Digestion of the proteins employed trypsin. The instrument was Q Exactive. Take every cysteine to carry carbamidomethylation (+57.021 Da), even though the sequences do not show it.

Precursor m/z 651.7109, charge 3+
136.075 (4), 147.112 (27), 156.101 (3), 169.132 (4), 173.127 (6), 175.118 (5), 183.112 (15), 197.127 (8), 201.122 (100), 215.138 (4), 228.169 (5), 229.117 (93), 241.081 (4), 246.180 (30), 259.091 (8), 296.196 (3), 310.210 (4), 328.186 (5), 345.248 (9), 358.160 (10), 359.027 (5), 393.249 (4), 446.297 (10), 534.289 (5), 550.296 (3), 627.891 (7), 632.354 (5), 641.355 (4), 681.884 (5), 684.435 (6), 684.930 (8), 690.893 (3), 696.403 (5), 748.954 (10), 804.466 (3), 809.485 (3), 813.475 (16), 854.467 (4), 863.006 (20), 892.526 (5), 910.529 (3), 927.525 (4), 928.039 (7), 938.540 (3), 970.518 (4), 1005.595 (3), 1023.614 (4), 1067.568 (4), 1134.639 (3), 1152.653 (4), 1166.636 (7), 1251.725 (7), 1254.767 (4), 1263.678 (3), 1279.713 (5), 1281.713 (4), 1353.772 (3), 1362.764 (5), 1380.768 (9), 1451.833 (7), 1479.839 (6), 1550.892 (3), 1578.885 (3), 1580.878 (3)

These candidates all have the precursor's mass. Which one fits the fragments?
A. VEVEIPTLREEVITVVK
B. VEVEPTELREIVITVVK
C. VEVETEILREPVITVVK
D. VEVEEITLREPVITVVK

D
Matched b and y ions by option: 13 for A, 12 for B, 12 for C and 15 for D.

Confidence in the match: 99%
Peak annotations: 147.112 = y(1) | 246.180 = y(2) | 345.248 = y(3) | 173.127 = y(3)²⁺ | 446.297 = y(4) | 1254.767 = y(11) | 627.891 = y(11)²⁺ | 684.435 = y(12)²⁺ | 748.954 = y(13)²⁺ | 813.475 = y(14)²⁺ | 863.006 = y(15)²⁺ | 927.525 = y(16)²⁺ | 229.117 = b(2) | 328.186 = b(3) | 854.467 = b(15)²⁺ | 228.169 = y(2)-H2O | 215.138 = y(4)-NH3²⁺ | 1023.614 = y(9)-NH3 | 804.466 = y(14)-H2O²⁺ | 201.122 = a(2) | 169.132 = int(PV-CO) | 197.127 = int(PV) | 241.081 = int(EE-H2O) | 259.091 = int(EE) | 310.210 = int(PVI) | 358.160 = int(EVE)